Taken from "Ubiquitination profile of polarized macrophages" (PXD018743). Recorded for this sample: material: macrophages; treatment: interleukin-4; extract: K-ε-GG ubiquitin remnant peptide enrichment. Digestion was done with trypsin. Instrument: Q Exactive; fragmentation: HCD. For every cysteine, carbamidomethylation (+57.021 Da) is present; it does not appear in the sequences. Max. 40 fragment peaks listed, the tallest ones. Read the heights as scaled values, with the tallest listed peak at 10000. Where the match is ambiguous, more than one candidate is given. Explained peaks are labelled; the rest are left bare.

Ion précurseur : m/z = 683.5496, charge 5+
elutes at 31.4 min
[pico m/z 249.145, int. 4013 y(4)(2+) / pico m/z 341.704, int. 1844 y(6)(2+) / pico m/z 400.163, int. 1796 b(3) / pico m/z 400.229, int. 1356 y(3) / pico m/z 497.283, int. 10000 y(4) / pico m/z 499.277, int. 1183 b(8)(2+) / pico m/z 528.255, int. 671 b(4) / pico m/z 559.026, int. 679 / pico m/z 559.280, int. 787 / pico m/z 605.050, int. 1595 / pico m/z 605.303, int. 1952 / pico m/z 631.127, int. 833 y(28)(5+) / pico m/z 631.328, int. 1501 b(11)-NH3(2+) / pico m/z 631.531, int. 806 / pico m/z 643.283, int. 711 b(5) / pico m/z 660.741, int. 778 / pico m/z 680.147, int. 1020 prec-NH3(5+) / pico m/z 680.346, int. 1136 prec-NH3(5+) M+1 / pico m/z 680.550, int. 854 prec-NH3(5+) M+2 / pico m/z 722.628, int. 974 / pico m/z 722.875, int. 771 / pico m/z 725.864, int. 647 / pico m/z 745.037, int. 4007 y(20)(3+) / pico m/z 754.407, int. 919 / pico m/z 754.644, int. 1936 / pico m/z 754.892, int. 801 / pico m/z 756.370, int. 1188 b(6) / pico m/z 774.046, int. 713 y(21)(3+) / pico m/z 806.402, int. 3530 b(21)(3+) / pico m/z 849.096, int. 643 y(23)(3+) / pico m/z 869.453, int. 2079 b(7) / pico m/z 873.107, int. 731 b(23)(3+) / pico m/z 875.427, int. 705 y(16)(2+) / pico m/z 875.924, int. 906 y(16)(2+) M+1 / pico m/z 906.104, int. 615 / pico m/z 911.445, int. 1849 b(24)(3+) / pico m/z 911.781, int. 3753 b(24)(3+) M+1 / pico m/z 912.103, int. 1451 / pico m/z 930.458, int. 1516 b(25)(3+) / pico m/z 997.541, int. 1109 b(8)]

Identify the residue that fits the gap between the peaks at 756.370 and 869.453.
It works out to 113.083, which fits leucine or isoleucine (L/I) (residue mass 113.084).

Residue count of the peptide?
Length: 30 residues.

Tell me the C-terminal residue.
R = arginine.

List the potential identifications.
#1 DFHKDILKPSPGK(gg)SPGTRPEDEADGKPPQR 90%
#2 DFHKDILK(gg)PSPGKSPGTRPEDEADGKPPQR 5%
The peaks do not settle the modification site.